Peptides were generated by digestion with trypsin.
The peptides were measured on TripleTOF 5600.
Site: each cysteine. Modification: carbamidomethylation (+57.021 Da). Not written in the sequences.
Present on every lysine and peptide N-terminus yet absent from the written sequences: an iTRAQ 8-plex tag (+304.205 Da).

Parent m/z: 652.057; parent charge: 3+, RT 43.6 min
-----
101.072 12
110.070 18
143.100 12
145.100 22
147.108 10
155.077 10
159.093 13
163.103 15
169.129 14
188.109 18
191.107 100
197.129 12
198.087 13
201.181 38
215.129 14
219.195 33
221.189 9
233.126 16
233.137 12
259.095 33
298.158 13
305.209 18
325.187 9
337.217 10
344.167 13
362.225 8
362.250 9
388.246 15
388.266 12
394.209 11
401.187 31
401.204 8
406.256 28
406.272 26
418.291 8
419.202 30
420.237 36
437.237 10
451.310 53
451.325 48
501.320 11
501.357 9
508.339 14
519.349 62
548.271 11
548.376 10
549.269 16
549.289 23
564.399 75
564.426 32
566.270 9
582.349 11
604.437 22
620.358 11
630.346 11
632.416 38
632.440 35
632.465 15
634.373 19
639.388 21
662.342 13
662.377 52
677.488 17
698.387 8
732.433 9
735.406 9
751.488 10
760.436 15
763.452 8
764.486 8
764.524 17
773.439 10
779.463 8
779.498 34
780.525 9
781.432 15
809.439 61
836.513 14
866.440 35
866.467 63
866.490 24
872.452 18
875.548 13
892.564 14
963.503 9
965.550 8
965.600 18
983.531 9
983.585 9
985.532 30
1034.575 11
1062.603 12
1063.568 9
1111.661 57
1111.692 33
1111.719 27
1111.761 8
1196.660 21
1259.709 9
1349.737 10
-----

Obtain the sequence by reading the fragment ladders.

With m/z 652.057 and charge 3+, the precursor has a neutral mass of 1953.149 Da.

y series, read from the C-terminus, beginning at water plus a proton (19.018):
y1 451.325: +432.307 = K(+304.21)
y2 564.399: +113.074 = L/I
y3 677.488: +113.089 = L/I
y4 764.524: +87.036 = S
y5 892.564: +128.040 = Q
What is left from the last y ion to MH+: 1061.59 = residues not identified by this step

b series (read from the N-terminus; start 1.007, a proton):
b1 420.237: +419.230 = D with the terminal +304.21
b2 549.289: +129.052 = E
b3 662.377: +113.088 = L/I
b4 809.439: +147.062 = F
b5 866.467: +57.028 = G
b6 963.503: +97.036 = P

b 963.503 plus y 892.564 differs from the neutral mass plus two protons by 99.10 = V

Spectrum assigned to DEIFGPVQSILK (calc. 1953.140 Da). Caveat: nothing in these steps tells L from I.

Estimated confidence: secure, 99%
Fragment matches: 101.07: immonium Q; 325.19: internal-PVQ; 420.24: b1; 451.33: y1; 549.29: b2; 564.40: y2; 634.37: a3; 662.38: b3; 677.49: y3; 764.52: y4; 809.44: b4; 866.47: b5; 875.55: y5-NH3; 892.56: y5; 963.50: b6; 1062.60: b7